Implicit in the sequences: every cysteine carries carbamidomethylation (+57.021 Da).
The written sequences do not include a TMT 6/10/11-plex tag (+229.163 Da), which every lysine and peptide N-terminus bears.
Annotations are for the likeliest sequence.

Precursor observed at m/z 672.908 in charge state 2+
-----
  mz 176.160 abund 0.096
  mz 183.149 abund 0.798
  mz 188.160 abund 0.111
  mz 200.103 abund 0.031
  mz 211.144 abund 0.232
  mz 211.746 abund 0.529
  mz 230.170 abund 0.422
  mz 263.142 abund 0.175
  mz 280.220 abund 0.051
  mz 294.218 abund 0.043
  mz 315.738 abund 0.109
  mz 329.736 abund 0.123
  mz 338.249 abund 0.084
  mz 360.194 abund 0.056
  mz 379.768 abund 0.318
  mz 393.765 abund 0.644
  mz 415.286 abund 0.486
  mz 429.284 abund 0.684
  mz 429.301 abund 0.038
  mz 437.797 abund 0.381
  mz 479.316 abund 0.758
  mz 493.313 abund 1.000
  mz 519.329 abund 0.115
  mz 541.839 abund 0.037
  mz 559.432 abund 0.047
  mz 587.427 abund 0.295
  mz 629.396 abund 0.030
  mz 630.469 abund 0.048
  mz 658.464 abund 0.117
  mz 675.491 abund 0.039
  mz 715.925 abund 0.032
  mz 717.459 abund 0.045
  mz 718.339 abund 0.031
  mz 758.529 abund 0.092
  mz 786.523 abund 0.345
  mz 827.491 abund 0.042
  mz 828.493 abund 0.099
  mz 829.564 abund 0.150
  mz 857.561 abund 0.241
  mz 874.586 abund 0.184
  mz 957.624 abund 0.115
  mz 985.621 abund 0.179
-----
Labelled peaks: 263.14: y2 +IM; 360.19: y3 +P; 587.43: b1 +K; 658.46: b2 +A; 786.52: b3 +Q; 857.56: b4 +A; 429.28: b4 2+; 985.62: b5 +Q; 493.31: b5 2+; 541.84: b6 2+ +P; 559.43: a1; 630.47: a2; 758.53: a3; 829.56: a4; 957.62: a5; 230.17: intact tag
Peptide: KAQAQPIM 0.99
Theoretical neutral mass: 1343.8001 Da
Matched intensity: 42%
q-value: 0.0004
Organism: Mus musculus
Neutral mass: 1343.801 Da

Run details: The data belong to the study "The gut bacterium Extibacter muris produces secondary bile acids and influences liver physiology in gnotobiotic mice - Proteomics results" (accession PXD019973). Sampled organism(s): Mus musculus. Sample conditions: material: liver. The peptides result from digestion with trypsin. For these measurements the instrument was Q Exactive HF.